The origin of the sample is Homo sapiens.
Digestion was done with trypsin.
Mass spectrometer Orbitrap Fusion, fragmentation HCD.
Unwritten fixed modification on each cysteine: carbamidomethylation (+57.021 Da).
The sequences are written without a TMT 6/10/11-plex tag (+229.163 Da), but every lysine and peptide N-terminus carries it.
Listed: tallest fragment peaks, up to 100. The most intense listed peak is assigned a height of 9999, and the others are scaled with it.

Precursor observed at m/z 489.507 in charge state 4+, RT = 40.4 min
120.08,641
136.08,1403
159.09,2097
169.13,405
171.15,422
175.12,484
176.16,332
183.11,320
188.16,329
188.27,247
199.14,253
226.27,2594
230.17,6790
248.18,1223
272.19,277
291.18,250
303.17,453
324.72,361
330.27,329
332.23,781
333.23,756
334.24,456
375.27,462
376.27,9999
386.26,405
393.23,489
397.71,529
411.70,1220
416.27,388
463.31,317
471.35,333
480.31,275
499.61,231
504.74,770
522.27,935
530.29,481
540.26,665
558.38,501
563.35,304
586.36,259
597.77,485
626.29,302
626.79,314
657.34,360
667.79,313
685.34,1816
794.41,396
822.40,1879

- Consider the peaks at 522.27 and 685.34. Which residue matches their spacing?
  The gap is 163.07, which matches tyrosine (Y), residue mass 163.06.

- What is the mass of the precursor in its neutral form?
  1953.999 Da. Working: subtract the proton mass 1.00728 from the m/z, then multiply by 4.

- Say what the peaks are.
  * 136.08 = imm(Y)
* 159.09 = imm(W)
* 230.17 = intact tag
* 376.27 = y1
* 393.23 = b1
* 411.70 = b4(2+)
* 504.74 = b5(2+)
* 522.27 = b2
* 540.26 = b6(2+)
* 597.77 = b7(2+)
* 657.34 = a3
* 685.34 = b3
* 822.40 = b4

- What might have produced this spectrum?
  YEYHWADGTNIK [very high, 99%]